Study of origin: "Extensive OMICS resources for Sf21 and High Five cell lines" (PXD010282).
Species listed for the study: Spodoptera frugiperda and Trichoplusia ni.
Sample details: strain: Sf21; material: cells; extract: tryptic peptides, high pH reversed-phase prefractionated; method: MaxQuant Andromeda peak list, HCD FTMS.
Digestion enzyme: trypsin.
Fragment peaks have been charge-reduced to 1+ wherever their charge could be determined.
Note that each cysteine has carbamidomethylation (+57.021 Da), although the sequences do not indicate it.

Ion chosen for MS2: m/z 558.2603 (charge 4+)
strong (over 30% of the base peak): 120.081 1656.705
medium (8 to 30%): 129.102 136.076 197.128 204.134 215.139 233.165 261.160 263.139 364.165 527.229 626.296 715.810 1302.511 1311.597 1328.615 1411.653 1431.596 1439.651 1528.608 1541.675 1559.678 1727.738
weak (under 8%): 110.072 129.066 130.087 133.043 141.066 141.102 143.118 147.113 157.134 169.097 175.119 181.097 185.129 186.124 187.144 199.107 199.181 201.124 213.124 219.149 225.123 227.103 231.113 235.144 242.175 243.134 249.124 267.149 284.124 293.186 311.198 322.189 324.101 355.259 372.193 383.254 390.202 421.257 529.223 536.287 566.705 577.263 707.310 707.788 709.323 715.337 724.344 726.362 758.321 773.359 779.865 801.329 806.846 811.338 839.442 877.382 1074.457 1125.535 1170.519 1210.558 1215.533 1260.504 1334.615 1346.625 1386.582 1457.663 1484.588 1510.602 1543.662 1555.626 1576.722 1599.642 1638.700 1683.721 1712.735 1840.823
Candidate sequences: no reliable match